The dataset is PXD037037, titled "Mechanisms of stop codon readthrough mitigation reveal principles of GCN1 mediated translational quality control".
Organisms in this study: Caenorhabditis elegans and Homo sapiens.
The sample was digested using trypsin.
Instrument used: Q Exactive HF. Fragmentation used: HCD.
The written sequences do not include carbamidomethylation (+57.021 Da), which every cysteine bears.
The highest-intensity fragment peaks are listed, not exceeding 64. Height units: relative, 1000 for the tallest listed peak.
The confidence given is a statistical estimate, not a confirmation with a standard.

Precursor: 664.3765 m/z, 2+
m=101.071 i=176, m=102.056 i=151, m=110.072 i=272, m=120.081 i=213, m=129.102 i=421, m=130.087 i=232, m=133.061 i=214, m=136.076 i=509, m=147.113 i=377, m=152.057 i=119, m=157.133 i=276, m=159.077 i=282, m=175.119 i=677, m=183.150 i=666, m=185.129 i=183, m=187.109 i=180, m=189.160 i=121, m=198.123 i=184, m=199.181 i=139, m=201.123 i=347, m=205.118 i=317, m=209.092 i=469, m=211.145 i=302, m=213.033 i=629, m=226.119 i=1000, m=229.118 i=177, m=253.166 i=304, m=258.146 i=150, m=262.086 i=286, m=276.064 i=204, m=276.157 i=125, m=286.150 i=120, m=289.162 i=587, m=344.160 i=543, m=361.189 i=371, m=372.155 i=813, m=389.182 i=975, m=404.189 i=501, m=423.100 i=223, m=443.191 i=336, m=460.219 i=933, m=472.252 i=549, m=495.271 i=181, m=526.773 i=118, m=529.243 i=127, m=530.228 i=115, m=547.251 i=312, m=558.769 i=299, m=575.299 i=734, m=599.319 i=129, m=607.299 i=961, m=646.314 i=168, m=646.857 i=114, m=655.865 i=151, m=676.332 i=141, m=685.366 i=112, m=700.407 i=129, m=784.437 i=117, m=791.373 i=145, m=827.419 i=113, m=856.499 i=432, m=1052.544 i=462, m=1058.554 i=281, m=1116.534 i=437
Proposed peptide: LRSDGVGVQLQR (probable)
PTMs: none
Elemental formula: C55H98N20O18
Share of listed intensity explained: 15%
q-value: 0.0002
Protein: Large ribosomal subunit protein uL16 (rpl-10L, Q09533)
Residues: 190-201
Precursor neutral mass: 1326.738 Da
Residues whose order the peaks leave open: L1-R2, S3-D4, G5-V6, Q9-Q11
Identified fragments:
m=101.071 i=176 "imm. Q", m=102.056 i=151 "unknown", m=110.072 i=272 "unknown", m=120.081 i=213 "unknown", m=129.102 i=421 "unknown", m=130.087 i=232 "unknown", m=133.061 i=214 "unknown", m=136.076 i=509 "unknown", m=147.113 i=377 "unknown", m=152.057 i=119 "unknown", m=157.133 i=276 "unknown", m=159.077 i=282 "unknown", m=175.119 i=677 "y1", m=183.150 i=666 "unknown", m=185.129 i=183 "unknown", m=187.109 i=180 "unknown", m=189.160 i=121 "unknown", m=198.123 i=184 "unknown", m=199.181 i=139 "unknown", m=201.123 i=347 "unknown", m=205.118 i=317 "unknown", m=209.092 i=469 "unknown", m=211.145 i=302 "unknown", m=213.033 i=629 "unknown", m=226.119 i=1000 "unknown", m=229.118 i=177 "unknown", m=253.166 i=304 "b2-17", m=258.146 i=150 "unknown", m=262.086 i=286 "unknown", m=276.064 i=204 "unknown", m=276.157 i=125 "unknown", m=286.150 i=120 "y2-17", m=289.162 i=587 "unknown", m=344.160 i=543 "unknown", m=361.189 i=371 "unknown", m=372.155 i=813 "unknown", m=389.182 i=975 "unknown", m=404.189 i=501 "unknown", m=423.100 i=223 "unknown", m=443.191 i=336 "unknown", m=460.219 i=933 "unknown", m=472.252 i=549 "b4", m=495.271 i=181 "unknown", m=526.773 i=118 "unknown", m=529.243 i=127 "unknown", m=530.228 i=115 "unknown", m=547.251 i=312 "unknown", m=558.769 i=299 "unknown", m=575.299 i=734 "unknown", m=599.319 i=129 "y11-17^2+", m=607.299 i=961 "unknown", m=646.314 i=168 "unknown", m=646.857 i=114 "unknown", m=655.865 i=151 "parent-17^2+", m=676.332 i=141 "unknown", m=685.366 i=112 "b7", m=700.407 i=129 "y6", m=784.437 i=117 "b8", m=791.373 i=145 "unknown", m=827.419 i=113 "unknown", m=856.499 i=432 "y8", m=1052.544 i=462 "unknown", m=1058.554 i=281 "y10", m=1116.534 i=437 "unknown"